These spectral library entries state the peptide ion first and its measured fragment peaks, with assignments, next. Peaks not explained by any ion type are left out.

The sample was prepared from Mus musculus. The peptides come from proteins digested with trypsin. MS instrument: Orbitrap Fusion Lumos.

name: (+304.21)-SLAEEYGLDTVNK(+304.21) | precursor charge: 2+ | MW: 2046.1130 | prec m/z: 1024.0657
136.078 47 "Imm-Y"
305.216 96 "tag ion"
392.248 80 "b1"
451.324 87 "y1"
565.366 100 "y2"
576.374 71 "b3"
705.418 69 "b4"
765.484 64 "y4"
834.461 52 "b5"
1054.534 55 "b7"
Confidence in the match: 99%

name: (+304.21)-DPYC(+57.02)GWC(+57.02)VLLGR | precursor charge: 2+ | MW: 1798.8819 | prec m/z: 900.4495
136.076 5 "Imm-Y"
158.093 3 "y1-NH3"
159.092 6 "Imm-W"
175.120 15 "y1"
232.141 4 "y2"
305.215 9 "tag ion"
404.139 4 "internal C(+57.02)GW"
420.243 30 "b1"
421.157 4 "internal PYC(+57.02)"
458.312 4 "y4"
478.177 2 "internal PYC(+57.02)G"
557.380 3 "y5"
564.170 2 "internal C(+57.02)GWC(+57.02)"
664.254 4 "internal PYC(+57.02)GW"
680.362 5 "b3"
717.409 3 "y6"
824.283 5 "internal PYC(+57.02)GWC(+57.02)"
840.391 4 "b4"
897.411 7 "b5"
903.498 3 "y7"
960.510 8 "y8"
1083.491 4 "b6"
1120.547 5 "y9"
1243.525 3 "b7"
1283.613 3 "y10"
1363.638 4 "y11-NH3"
1380.660 100 "y11"
Confidence in the match: 99%